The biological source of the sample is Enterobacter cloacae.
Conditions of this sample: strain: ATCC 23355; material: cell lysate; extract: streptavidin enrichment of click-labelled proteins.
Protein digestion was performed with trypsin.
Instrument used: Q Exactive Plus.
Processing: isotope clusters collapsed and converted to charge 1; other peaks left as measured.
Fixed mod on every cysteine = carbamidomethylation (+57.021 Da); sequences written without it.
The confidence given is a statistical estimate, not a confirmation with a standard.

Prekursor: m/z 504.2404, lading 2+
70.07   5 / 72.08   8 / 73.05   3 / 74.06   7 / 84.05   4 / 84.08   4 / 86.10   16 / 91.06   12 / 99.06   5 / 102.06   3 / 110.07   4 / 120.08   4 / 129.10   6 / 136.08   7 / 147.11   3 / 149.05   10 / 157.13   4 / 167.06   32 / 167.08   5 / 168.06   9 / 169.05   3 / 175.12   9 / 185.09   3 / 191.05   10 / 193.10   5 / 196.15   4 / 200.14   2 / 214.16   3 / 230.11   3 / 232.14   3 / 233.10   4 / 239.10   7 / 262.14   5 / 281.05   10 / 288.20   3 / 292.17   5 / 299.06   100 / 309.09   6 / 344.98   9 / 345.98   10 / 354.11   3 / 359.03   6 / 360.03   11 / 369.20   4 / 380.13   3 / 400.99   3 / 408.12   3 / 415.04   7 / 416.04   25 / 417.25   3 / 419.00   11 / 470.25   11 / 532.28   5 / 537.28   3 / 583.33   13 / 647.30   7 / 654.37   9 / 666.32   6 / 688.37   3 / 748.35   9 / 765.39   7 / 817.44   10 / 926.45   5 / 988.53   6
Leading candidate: [Carbamyl]-M[Oxidation]YALTHGR
Assignment confidence: 90%
Elemental formula: C42H66N14O13S | Theoretical neutral mass: 1006.4654 Da | Error: +0.8 ppm | Bond coverage: 7 of 7 | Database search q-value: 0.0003 | Order taken from the database: none
Assigned peaks: [(74.06, "imm(T)"), (86.10, "imm(L/I)"), (110.07, "imm(H)"), (136.08, "imm(Y)"), (175.12, "y1"), (191.05, "b1"), (232.14, "y2"), (292.17, "y5++"), (354.11, "b2"), (369.20, "y3"), (470.25, "y4"), (583.33, "y5"), (654.37, "y6"), (817.44, "y7")]